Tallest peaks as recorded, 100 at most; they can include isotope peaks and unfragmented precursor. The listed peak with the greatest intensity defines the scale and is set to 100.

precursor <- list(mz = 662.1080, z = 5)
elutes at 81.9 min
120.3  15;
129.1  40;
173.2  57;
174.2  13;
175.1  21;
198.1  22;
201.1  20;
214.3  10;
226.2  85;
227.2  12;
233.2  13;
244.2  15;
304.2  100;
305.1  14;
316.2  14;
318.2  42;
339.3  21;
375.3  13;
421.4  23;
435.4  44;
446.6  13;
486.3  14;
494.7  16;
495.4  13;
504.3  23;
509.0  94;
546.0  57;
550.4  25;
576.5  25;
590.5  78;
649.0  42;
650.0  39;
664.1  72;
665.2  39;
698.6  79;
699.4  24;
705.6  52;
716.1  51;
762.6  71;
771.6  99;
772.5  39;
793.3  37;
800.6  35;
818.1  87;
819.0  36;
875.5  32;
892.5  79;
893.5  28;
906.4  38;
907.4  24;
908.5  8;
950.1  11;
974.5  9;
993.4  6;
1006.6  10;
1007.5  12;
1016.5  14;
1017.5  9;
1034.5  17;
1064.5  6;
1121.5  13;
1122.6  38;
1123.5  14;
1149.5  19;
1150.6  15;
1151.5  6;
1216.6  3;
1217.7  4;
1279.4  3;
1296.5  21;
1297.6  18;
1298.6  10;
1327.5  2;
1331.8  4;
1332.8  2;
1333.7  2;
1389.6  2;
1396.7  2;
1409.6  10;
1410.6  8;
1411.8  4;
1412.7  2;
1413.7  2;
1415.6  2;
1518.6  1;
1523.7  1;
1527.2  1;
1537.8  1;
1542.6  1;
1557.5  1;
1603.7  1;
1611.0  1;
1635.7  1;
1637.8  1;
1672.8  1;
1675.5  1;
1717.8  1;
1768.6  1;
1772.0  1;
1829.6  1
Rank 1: FNRDQAHFYFSQMPQIFDKLQDMDER
P(correct): 99%
Monoisotopic mass: 3305.5023 Da | Error: +0.4 ppm | Bonds covered: 15 of 25 | Measured neutral mass: 3305.504 Da | Order taken from the database: F1-H7, F10-S11, P14-Q15, Q21-D22, M23-D24
Fragment matches: y1+ 175.1, b2-H2O+ 244.2, y2+ 304.2, b7++ 435.4, b8++ 509.0, y13+++ 546.0, y4+ 550.4, b9++ 590.5, y10++ 649.0, y11++ 705.6, b12++ 771.6, y6+ 793.3, y13++ 818.1, y7+ 906.4, y7+ 13C 907.4, b8+ 1016.5, b8+ 13C 1017.5, y8+ 1034.5, y17++ 1064.5, y9+ 1149.5, y9+ 13C 1150.6, y10+ 1296.5, y10+ 13C 1297.6, y11+ 1409.6, y11+ 13C 1410.6, b11+ 1413.7, b13+ 1672.8

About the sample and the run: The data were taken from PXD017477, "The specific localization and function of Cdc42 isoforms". Derived from Homo sapiens. Sample details: strain: HEK; material: cell lysate; extract: GFP-Trap immunoprecipitation, on-bead trypsin/LysC digest; time: 2 days after transfection. The proteins underwent trypsin digestion. How were the spectra acquired? On Orbitrap Fusion, using HCD. Fragment masses are of low resolution, good to about 0.5 m/z.